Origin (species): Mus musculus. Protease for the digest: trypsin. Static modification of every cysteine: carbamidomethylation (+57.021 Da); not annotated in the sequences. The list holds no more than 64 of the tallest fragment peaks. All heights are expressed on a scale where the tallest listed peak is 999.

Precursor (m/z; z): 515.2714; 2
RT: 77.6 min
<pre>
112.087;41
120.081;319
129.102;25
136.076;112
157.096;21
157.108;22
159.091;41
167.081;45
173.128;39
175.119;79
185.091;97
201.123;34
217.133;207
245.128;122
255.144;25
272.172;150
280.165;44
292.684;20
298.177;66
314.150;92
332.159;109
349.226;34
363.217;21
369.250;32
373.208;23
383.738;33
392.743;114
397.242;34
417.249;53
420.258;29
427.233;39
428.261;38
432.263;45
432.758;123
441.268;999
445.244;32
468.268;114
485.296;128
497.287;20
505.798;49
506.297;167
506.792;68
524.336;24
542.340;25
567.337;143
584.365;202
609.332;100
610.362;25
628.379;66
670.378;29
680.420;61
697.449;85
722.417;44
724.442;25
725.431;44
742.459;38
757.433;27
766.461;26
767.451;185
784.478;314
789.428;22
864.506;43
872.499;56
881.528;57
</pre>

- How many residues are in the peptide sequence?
  Residues: 9.

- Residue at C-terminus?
  Arginine (R).

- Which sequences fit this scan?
  FDPEIVGPR [99%]

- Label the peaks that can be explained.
  Imm-R-NH3 = 112.087, Imm-F = 120.081, y_1-H2O = 157.108, y_1 = 175.119, y_2-NH3 = 255.144, y_2 = 272.172, a_3 = 332.159, y_4 = 428.261

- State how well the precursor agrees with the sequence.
  Expected m/z 515.2718; deviation -0.8 ppm.

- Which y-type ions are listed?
  y1, y2 and y4.